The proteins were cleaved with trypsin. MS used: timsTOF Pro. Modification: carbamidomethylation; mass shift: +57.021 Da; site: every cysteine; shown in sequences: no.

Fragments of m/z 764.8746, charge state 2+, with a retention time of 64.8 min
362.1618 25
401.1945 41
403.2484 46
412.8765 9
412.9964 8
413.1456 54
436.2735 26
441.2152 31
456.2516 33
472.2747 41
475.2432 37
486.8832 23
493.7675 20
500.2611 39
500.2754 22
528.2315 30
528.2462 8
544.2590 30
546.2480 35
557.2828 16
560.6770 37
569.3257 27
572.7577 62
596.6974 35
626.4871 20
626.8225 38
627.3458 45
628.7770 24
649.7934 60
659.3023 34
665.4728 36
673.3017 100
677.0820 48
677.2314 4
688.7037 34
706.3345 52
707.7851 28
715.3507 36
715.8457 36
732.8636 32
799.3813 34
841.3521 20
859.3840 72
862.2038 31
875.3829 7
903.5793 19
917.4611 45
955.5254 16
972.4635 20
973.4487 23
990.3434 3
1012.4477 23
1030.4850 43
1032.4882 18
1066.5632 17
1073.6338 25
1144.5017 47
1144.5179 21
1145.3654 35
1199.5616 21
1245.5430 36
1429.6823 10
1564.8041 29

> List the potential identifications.
1. VLATDGLWETMHR (prob. 0.99)

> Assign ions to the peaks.
ion	m/z
a5	472.2747
b5	500.2754
y4	544.2590
b6	557.2828
y9^2	572.7577
y11-H2O^2	649.7934
y5	673.3017
y12-H2O^2	706.3345
y12^2	715.3507
y12^2 isotope	715.8457
y6	859.3840
y7	972.4635
y8-NH3	1012.4477
y9	1144.5179
b11-H2O	1199.5616
y10	1245.5430
y12	1429.6823

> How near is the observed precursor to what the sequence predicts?
The error is -10.3 ppm, given a calculated m/z of 764.8825.